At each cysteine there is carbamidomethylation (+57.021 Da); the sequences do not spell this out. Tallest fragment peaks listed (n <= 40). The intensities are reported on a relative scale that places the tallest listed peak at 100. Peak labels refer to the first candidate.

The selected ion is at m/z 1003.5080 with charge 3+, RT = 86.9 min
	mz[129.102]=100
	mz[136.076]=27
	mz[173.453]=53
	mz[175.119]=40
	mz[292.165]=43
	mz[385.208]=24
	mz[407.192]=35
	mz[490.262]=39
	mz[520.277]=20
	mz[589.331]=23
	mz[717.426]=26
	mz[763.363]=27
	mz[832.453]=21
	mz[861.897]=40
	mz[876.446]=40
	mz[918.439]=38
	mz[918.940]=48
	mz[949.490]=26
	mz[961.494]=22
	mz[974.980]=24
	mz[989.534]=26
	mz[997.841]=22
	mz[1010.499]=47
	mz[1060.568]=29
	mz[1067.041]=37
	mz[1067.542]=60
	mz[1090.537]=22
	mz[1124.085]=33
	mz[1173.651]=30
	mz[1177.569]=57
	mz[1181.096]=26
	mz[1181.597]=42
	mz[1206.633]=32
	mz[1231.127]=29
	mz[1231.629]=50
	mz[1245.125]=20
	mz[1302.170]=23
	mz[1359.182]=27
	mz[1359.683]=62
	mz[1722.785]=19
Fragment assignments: y1 at 175.119, y4 at 490.262, y5 at 589.331, y6 at 717.426, y7 at 832.453, y8 at 961.494, y9 at 1090.537, y10 at 1177.569, y15 at 1722.785, y15(2+) at 861.897, y16(2+) at 918.439, y17(2+) at 974.980, y18(2+) at 1010.499, y19(2+) at 1067.041, y21(2+) at 1181.096, y22(2+) at 1245.125, y24(2+) at 1359.182, b2 at 292.165, b3 at 407.192, b4 at 520.277, b6 at 763.363, b7 at 876.446, b8 at 989.534, b9 at 1060.568, b10 at 1173.651, precursor-17(3+) at 997.841, immonium Y at 136.076, y16(2+)+i at 918.940, y19(2+)+i at 1067.542, y21(2+)+i at 1181.597, y24(2+)+i at 1359.683
Call: YKDLQDIIAILGMDELSEEDKVTVDR
Posterior probability: 99%
Chemical formula: C130H214N32O47S
Calculated monoisotopic mass: 3007.5060 Da
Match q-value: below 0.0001
Protein: ATP synthase subunit beta (atpD, A0AA86AK08)
Location: 371-396
Organism: Sulfurospirillum multivorans

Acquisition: Species listed for the study: Sulfurospirillum multivorans and Sulfurospirillum cavolei NBRC 109482. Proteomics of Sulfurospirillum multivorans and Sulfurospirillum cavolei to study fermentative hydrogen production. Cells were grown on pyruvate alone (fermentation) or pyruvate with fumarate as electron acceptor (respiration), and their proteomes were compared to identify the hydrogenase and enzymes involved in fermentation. Cells lysed by bead mill; crude extract run briefly into SDS gel, band excised, reduced, alkylated, trypsin digested, ZipTip desalted; nano-LC C18 90 min gradient, Orbitrap Fusion DDA with HCD. Recorded for this sample: material: cells; extract: crude extract, short SDS gel cleanup. Proteins were proteolysed with trypsin. The peptide ions were fragmented by HCD; the mass spectrometer was Orbitrap Fusion.